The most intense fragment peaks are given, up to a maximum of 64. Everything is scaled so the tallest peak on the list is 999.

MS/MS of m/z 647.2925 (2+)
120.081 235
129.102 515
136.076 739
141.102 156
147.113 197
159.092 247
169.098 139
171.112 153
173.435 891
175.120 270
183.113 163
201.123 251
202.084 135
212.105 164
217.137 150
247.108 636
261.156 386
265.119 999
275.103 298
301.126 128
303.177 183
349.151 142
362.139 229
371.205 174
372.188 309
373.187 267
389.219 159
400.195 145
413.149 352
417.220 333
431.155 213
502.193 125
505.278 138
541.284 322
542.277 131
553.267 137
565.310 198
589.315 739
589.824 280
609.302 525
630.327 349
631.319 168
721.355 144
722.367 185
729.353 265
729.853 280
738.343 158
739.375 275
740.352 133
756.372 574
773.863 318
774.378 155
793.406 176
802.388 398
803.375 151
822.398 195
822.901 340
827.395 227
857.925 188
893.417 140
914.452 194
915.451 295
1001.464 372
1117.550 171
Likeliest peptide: EYSSAFGYQNK (confidence 0.99)
Precursor error: +2.4 ppm | Bond coverage: 8 of 10 | Protein: Hep/Hag repeat protein (HMPREF0397_2100, D5RFW5) | Position in protein: 245-255 | Organism: Fusobacterium nucleatum | Measured neutral mass: 1292.570 Da | Stretches of unproven order: E1-Y2, G7-Y8
Assigned peaks:
mz,ion
265.12,a_2
136.08,Imm-Y
756.37,y_6
609.30,y_5
129.10,y_1-H2O
261.16,y_2
1001.46,y_9
372.19,y_3-NH3
275.10,b_2-H2O
120.08,Imm-F
362.14,b_3-H2O
827.40,y_7
147.11,y_1
914.45,y_8
371.21,y_3-H2O
389.22,y_3
349.15,internal GYQ

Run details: Origin (species): Fusobacterium nucleatum subsp. nucleatum ATCC 23726. Conditions of this sample: strain: ATCC 23726. Proteolysis was carried out with trypsin. Spectra from Orbitrap Fusion, fragmentation method HCD.